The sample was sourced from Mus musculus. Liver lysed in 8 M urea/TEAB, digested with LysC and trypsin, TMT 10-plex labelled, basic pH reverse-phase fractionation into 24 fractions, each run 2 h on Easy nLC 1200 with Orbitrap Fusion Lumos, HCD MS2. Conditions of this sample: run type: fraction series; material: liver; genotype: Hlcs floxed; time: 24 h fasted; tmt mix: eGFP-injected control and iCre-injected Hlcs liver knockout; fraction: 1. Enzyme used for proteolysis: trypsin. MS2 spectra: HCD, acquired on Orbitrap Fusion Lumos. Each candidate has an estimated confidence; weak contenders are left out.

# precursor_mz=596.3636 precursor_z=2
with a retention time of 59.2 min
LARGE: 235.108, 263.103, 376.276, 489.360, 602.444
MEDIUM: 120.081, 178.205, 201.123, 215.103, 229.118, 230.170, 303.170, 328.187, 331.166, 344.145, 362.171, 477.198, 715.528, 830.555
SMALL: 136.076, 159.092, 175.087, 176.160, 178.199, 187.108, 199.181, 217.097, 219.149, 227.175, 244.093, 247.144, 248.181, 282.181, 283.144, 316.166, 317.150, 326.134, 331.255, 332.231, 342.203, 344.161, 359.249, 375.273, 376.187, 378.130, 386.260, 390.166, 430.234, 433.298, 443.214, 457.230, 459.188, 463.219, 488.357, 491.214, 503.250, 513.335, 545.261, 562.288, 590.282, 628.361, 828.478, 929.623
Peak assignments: 120.081 -> immonium F, 187.108 -> internal VD-28, 199.181 -> internal LI-28, 201.123 -> internal DL-28, 215.103 -> internal VD, 219.149 -> internal FV-28, 227.175 -> internal LI, 229.118 -> internal DL, 230.170 -> intact tag, 235.108 -> a2, 247.144 -> internal FV, 263.103 -> b2, 328.187 -> internal VDL, 342.203 -> internal DLI, 344.161 -> b3-18, 359.249 -> y1-17, 362.171 -> b3, 376.276 -> y1, 459.188 -> b4-18, 477.198 -> b4, 489.360 -> y2, 562.288 -> a5, 590.282 -> b5, 602.444 -> y3, 715.528 -> y4, 830.555 -> y5, 929.623 -> y6
First choice: DFVDLIIK[+229.1629] (confident, 99%)
Explained intensity: 85%; Bonds covered: 6 of 7; Source protein: Serine/threonine-protein phosphatase 6 regulatory subunit 3 (Ppp6r3, Q922D4); Protein positions: 148-155; Neutral mass: 1190.713 Da; Order taken from the database: D1-F2